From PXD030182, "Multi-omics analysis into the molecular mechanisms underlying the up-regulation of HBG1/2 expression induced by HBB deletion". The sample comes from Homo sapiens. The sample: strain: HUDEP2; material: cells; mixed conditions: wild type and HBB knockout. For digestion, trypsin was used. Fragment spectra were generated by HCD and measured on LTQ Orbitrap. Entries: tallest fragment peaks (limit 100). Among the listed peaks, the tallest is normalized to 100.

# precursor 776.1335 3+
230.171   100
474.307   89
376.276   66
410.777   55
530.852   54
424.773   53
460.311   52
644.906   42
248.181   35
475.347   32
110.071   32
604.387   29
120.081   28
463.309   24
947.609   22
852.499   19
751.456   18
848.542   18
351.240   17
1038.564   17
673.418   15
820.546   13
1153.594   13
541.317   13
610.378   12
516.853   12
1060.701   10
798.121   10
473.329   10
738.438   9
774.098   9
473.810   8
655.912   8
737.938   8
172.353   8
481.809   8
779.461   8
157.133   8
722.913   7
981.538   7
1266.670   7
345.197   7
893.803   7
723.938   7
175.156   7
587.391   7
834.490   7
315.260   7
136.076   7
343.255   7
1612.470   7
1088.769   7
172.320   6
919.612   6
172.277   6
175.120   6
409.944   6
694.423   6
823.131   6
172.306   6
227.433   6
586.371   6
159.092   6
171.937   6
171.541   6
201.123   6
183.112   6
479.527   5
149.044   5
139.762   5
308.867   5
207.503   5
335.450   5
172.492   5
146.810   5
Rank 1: (tmt)-K(tmt)GGFVLLDGETFEVK(tmt) [90%]
PTMs: a TMT 6/10/11-plex tag on the N-terminus, a TMT 6/10/11-plex tag on K1 and a TMT 6/10/11-plex tag on K15; Elemental formula: C100[13C]12H179N20[15N]3O29; Theoretical neutral mass: 2325.3553 Da; Taxon: Homo sapiens; Precursor neutral mass: 2325.379 Da; Specificity: one end was not made by the enzyme; Order taken from the database: K1-G3
Ions assigned:
ion	m/z
y(1)+	376.276
y(2)+	475.347
y(3)+	604.387
y(4)+	751.456
y(5)+	852.499
y(6)+	981.538
y(7)+	1038.564
y(8)+	1153.594
y(9)+	1266.670
b(3)++	351.240
b(4)+	848.542
b(4)++	424.773
b(5)+	947.609
b(5)++	474.307
b(6)+	1060.701
b(6)++	530.852
b(7)++	587.391
b(8)++	644.906
b(9)++	673.418
b(10)++	737.938
y(3)-H2O+	586.371
y(5)-H2O+	834.490
b(11)-H2O++	779.461
a(4)+	820.546
a(5)+	919.612
Imm-F	120.081
cleaved tag	230.171
b(10)++ isotope	738.438